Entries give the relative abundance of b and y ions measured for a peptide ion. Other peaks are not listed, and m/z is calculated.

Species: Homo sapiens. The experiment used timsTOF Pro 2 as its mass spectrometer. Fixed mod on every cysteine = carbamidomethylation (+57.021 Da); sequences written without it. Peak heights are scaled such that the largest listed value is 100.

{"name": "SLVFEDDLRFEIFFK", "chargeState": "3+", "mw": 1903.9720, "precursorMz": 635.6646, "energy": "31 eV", "mz": [294.181, 441.250, 550.319, 554.334, 607.832, 665.346, 729.867, 803.401, 852.935, 909.477, 1329.684], "height": [62, 75, 16, 38, 74, 93, 100, 100, 18, 41, 59], "assignment": ["y2", "y3", "y8^2", "y4", "y9^2", "y10^2", "y11^2", "y12^2", "y13^2", "y14^2", "y10"]}

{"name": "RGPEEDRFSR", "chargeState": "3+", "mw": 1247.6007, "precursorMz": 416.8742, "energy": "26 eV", "mz": [262.151, 283.164, 311.183, 340.677, 405.199, 409.219, 420.702, 440.225, 518.246, 537.752, 546.757, 565.320, 569.268, 684.295, 809.390], "height": [61, 86, 26, 77, 55, 84, 100, 60, 73, 23, 39, 11, 12, 29, 24], "assignment": ["y2", "y4^2", "b3", "y5^2", "y6^2", "y3", "b7^2", "b4", "y8^2", "b9^2", "y9^2", "y4", "b5", "b6", "y6"]}

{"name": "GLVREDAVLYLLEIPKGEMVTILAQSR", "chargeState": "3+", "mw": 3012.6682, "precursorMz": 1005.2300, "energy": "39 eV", "mz": [461.247, 558.806, 574.331, 615.348, 670.352, 671.890, 715.395, 736.411, 771.937, 792.953, 836.459, 905.527, 953.541, 1116.605, 1164.138, 1204.635, 1332.730, 1429.783, 1471.816, 1584.900], "height": [28, 33, 13, 55, 13, 45, 47, 79, 100, 37, 39, 80, 27, 51, 17, 15, 13, 33, 15, 15], "assignment": ["y4", "b10^2", "y5", "b11^2", "b6", "b12^2", "y13^2", "b13^2", "y14^2", "b14^2", "y15^2", "b16^2", "b9", "b10", "b21^2", "y11", "y12", "y13", "b13", "b14"]}

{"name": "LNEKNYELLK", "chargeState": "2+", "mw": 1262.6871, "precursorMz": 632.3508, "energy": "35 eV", "mz": [260.197, 373.281, 502.324, 599.315, 665.387, 779.430, 891.421, 907.525, 1004.505, 1036.567], "height": [69, 85, 51, 26, 26, 31, 100, 31, 59, 62], "assignment": ["y2", "y3", "y4", "b5", "y5", "y6", "b7", "y7", "b8", "y8"]}

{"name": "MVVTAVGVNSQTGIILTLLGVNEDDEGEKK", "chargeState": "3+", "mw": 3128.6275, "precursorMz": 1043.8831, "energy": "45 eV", "mz": [431.232, 502.269, 590.314, 601.338, 610.276, 658.359, 757.428, 820.368, 871.471, 1022.544, 1130.089, 1187.111, 1187.609, 1219.544, 1236.645, 1244.630, 1265.156, 1314.690, 1332.628, 1400.732, 1450.267, 1499.801, 1546.760, 1659.844], "height": [44, 41, 30, 17, 87, 38, 10, 17, 10, 8, 32, 29, 100, 32, 38, 35, 72, 35, 29, 18, 15, 8, 8, 20], "assignment": ["b4", "b5", "y5", "b6", "y11^2", "b7", "b8", "y7", "b9", "y19^2", "y21^2", "y22^2", "b12", "y11", "y23^2", "b13", "y24^2", "y25^2", "y12", "y27^2", "y28^2", "y29^2", "y14", "y15"]}

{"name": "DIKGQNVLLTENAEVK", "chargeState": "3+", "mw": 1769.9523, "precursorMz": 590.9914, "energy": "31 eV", "mz": [328.672, 357.213, 491.290, 542.293, 560.304, 615.340, 656.336, 689.346, 755.405, 790.394, 868.489, 903.478, 981.573], "height": [69, 95, 72, 95, 48, 97, 100, 77, 74, 39, 44, 21, 41], "assignment": ["b6^2", "b3", "b9^2", "b5", "y5", "y11^2", "b6", "y6", "b7", "y7", "b8", "y8", "b9"]}

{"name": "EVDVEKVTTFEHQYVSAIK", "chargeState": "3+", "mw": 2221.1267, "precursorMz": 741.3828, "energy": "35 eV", "mz": [344.145, 473.261, 517.334, 680.398, 700.351, 771.875, 799.420, 808.456, 945.515, 946.457, 997.515, 1001.515, 1221.626], "height": [69, 80, 86, 42, 15, 32, 32, 38, 46, 100, 83, 66, 18], "assignment": ["b3", "y8^2", "y5", "y6", "b6", "b13^2", "b7", "y7", "y8", "b16^2", "y17^2", "b9", "y10"]}

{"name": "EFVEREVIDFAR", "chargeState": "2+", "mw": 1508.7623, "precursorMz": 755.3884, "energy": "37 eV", "mz": [393.224, 508.251, 621.336, 661.330, 849.446, 889.441, 1005.548, 1117.552, 1335.658], "height": [100, 31, 15, 72, 29, 18, 67, 32, 17], "assignment": ["y3", "y4", "y5", "b5", "y7", "b7", "y8", "b9", "b11"]}

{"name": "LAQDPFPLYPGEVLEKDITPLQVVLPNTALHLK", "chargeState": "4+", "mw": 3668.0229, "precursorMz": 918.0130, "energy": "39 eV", "mz": [260.197, 313.187, 397.256, 398.737, 428.214, 447.264, 503.806, 510.340, 525.267, 553.340, 581.377, 602.874, 666.904, 672.335, 682.425, 769.388, 771.972, 796.468, 822.496, 879.038, 882.472, 893.520, 956.988, 1000.599, 1006.604, 1013.530, 1045.535, 1064.054, 1105.673, 1112.580, 1121.662, 1169.122, 1171.196, 1204.741, 1233.152, 1235.718, 1264.228, 1282.686, 1312.755, 1328.652, 1332.220, 1332.800, 1394.286, 1427.721, 1499.355, 1540.805, 1542.937], "height": [8, 29, 22, 12, 62, 33, 100, 16, 9, 22, 8, 10, 27, 8, 10, 4, 24, 17, 15, 8, 10, 61, 20, 14, 19, 14, 16, 15, 20, 18, 16, 12, 5, 14, 23, 23, 17, 4, 19, 4, 15, 13, 10, 9, 9, 9, 4], "assignment": ["y2", "b3", "y3", "y7^2", "b4", "y8^2", "y9^2", "y4", "b5", "y10^2", "y5", "y11^2", "y12^2", "b6", "y6", "b7", "y14^2", "y7", "y15^2", "y16^2", "b8", "y8", "b17^2", "y18^2", "y9", "b18^2", "b9", "b19^2", "y10", "b20^2", "y20^2", "b21^2", "y21^2", "y11", "b22^2", "y22^2", "y23^2", "b23^2", "y24^2", "b12", "b24^2", "y12", "y25^2", "b13", "y27^2", "b14", "y14"]}

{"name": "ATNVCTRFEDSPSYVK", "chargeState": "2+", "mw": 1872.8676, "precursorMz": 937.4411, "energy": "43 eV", "mz": [409.245, 593.329, 680.361, 1194.521, 1281.553, 1465.638], "height": [89, 74, 96, 100, 20, 19], "assignment": ["y3", "y5", "y6", "b10", "b11", "b13"]}

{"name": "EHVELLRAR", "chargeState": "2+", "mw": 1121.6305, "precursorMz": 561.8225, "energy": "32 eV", "mz": [267.109, 366.177, 515.341, 608.304, 757.468, 856.536, 877.489, 948.526], "height": [14, 100, 75, 75, 65, 73, 29, 36], "assignment": ["b2", "b3", "y4", "b5", "y6", "y7", "b7", "b8"]}